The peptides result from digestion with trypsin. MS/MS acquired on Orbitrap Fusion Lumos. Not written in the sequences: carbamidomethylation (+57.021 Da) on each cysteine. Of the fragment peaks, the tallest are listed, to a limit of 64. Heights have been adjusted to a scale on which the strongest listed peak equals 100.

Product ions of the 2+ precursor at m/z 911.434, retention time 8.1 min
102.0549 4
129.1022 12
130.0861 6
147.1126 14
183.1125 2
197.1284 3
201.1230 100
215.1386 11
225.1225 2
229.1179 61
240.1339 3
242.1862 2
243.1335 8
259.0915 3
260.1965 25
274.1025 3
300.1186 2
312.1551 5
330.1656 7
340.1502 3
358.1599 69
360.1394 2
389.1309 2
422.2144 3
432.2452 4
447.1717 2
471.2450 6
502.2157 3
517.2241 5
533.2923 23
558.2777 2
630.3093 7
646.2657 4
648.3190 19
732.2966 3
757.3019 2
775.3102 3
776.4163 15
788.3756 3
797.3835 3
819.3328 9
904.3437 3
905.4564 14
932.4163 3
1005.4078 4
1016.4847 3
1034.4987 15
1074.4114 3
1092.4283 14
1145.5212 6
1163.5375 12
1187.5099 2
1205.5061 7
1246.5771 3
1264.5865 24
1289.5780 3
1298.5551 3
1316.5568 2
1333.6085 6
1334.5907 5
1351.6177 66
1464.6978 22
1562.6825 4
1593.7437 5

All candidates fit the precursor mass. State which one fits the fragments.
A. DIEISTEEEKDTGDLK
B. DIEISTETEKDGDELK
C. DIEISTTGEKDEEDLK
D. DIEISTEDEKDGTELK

A
The b and y ion matches total 21 for A, 15 for B, 13 for C and 15 for D.

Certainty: secure, 99%
Identified fragments: 201.1230 a2+; 358.1599 b3+; 1351.6177 y12+; 229.1179 b2+; 260.1965 y2+; 1264.5865 y11+; 533.2923 y5+; 1464.6978 y13+; 648.3190 y6+; 1034.4987 y9+; 776.4163 y7+; 147.1126 y1+; 905.4564 y8+; 129.1022 y1-H2O+; 1163.5375 y10+; 215.1386 int(IE-CO); 243.1335 int(IE); 330.1656 a3+; 630.3093 y6-H2O+; 471.2450 b4+; 130.0861 y1-NH3+; 1333.6085 y12-H2O+; 1145.5212 y10-H2O+; 1593.7437 y14+; 1334.5907 y12-NH3+; 432.2452 y4+; 102.0549 imm. E; 1562.6825 b14+; 1016.4847 y9-H2O+; 788.3756 b7+; 797.3835 y14++; 274.1025 int(DTG); 1246.5771 y11-H2O+; 502.2157 int(EEKD); 340.1502 b3-H2O+; 1289.5780 b11+; 259.0915 int(EE); 447.1717 int(STEE); 360.1394 int(TEE); 242.1862 y2-H2O+; 225.1225 int(IE-H2O); 558.2777 b5+; 389.1309 int(DTGD)